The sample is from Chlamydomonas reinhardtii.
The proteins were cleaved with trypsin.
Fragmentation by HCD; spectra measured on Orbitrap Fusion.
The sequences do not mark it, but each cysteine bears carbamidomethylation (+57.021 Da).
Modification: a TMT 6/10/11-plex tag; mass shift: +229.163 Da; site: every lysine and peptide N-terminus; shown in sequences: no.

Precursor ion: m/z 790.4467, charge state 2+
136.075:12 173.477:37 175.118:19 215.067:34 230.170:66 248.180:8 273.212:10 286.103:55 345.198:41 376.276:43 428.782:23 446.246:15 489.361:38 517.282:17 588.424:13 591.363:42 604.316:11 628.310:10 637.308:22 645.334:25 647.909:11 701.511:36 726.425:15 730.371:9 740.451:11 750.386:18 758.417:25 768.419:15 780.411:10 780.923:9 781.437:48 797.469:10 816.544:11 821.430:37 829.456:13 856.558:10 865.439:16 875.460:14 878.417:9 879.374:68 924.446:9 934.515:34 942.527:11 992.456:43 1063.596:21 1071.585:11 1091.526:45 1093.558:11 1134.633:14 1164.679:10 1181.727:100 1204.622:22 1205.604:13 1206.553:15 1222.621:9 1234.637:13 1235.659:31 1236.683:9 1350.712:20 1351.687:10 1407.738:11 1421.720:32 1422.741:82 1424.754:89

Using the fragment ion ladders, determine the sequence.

Neutral precursor mass: 1578.879 Da, from m/z 790.4467 at charge 2+.

y-ion ladder, read starting at the C-terminus, from H2O plus a proton (19.018):
y1 376.276: +357.258 = K(+229.16)
y2 489.361: +113.085 = L/I
y3 588.424: +99.063 = V
y4 701.511: +113.087 = L/I
y5 816.544: +115.033 = D
y7 1063.596: +247.052 = possibly C(+57.02) + S
y8 1134.633: +71.037 = A
Remainder from the last y ion to MH+: 445.25 = possibly D + T, or E + S, after taking off the terminal +229.16

b ions, from the N-terminus, starting at a proton (1.007):
b1 345.198: +344.191 = D with the terminal +229.16
b2 446.246: +101.048 = T
b3 517.282: +71.036 = A
b4 604.316: +87.034 = S
b6 879.374: +275.058 = possibly C(+57.02) + D
b7 992.456: +113.082 = L/I
b8 1091.526: +99.070 = V
b9 1204.622: +113.096 = L/I
Step from the final b ion to the whole peptide (MH+ - H2O): 357.25 = K(+229.16)

Between the cleavages of b 604.316 and y 816.544, by the precursor mass: 160.03 = C(+57.02)

The match is the peptide DTASCDLVLK. Its calculated mass is 1578.869 Da. These steps cannot tell L from I.

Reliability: 99%
Peaks accounted for:
230.170 cleaved tag
345.198 b1
376.276 y1
446.246 b2
489.361 y2
517.282 b3
588.424 y3
604.316 b4
701.511 y4
781.437 precursor-18(2+)
816.544 y5
879.374 b6
992.456 b7
1063.596 y7
1091.526 b8
1134.633 y8
1204.622 b9